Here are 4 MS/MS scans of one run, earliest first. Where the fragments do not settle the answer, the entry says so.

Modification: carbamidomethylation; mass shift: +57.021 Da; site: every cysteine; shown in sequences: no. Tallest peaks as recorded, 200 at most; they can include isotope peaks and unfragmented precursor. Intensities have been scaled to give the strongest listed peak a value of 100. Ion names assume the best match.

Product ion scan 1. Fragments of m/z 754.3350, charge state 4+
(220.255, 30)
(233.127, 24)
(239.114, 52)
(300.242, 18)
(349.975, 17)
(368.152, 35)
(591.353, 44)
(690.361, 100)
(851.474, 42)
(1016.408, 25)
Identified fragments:
y5 591.353
y7 851.474
b2 239.114
b3 368.152
b17-NH3 2+ 1016.408
Match: THEYCTNNQPNNHSDHVDPYPYLAK
Certainty: 0.60

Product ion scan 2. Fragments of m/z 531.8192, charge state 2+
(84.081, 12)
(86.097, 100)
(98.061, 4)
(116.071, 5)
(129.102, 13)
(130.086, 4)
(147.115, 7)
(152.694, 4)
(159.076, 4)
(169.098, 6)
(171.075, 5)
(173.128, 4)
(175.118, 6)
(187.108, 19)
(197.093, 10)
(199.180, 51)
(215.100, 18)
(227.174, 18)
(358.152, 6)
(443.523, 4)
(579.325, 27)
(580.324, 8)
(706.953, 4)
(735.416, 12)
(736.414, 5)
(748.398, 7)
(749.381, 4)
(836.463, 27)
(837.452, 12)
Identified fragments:
y1 175.118
y5 579.325
y7 735.416
y8 836.463
b2 227.174
a2 199.180
internal TG 159.076
imm. L/I 86.097
y5 isotope 580.324
y7 isotope 736.414
Match: ILTGVGFISR
Certainty: 0.90
Calculated monoisotopic mass: 1061.6233 Da
Bond coverage: 4 of 9
Species: Streptococcus pneumoniae

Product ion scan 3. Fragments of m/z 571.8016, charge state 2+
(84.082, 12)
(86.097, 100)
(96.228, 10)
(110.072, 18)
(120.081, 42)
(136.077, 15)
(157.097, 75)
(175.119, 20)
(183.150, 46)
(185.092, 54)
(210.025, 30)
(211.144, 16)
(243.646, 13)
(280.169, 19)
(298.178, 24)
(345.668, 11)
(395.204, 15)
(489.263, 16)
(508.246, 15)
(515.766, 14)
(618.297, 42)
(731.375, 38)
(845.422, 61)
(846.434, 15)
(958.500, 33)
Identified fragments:
y1 175.119
y3 489.263
y4 618.297
y5 731.375
y6 845.422
y7 958.500
b2 185.092
b3 298.178
b3-H2O 280.169
a2 157.097
internal PL-CO 183.150
internal PL 211.144
imm. L/I 86.097
Match: SPLNLEQWR
Certainty: 0.99
Calculated monoisotopic mass: 1141.5880 Da
Bond coverage: 6 of 8
Species: Streptococcus pneumoniae

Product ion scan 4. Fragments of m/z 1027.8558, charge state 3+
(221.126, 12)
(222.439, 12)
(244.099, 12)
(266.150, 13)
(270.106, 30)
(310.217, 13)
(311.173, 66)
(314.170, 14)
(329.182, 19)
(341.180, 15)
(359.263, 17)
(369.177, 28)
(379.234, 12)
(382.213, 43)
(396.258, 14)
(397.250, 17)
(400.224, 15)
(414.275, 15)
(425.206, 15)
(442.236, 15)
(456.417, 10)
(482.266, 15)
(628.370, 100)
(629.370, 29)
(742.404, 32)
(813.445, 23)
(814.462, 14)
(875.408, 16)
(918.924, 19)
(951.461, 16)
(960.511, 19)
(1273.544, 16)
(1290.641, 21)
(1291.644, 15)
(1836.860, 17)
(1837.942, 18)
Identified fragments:
y3 359.263
y6 628.370
y7 742.404
y8 813.445
y9 960.511
y12 1290.641
b4 329.182
b4-H2O 311.173
internal PGD 270.106
internal LEA 314.170
internal PGDV 369.177
y6 isotope 629.370
y12 isotope 1291.644
Match: AGISIAQLEALNPGHM[+15.9949]ATGSWFANPGDVIK
Certainty: 0.60

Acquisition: Sample species: Streptococcus pneumoniae TIGR4. The study checks for ribosomal protein bL27 and its N-terminal processing in purified 70S ribosomes of Streptococcus pneumoniae. Ribosomes from wild-type TIGR4 are compared with those from a TIGR4 mutant lacking the Prp protease, one run each. Sample conditions: strain: TIGR4; material: purified 70S ribosome; genotype: wild type; extract: in-gel trypsin digest, three gel slices. Enzyme: trypsin. Instrument: Q Exactive HF.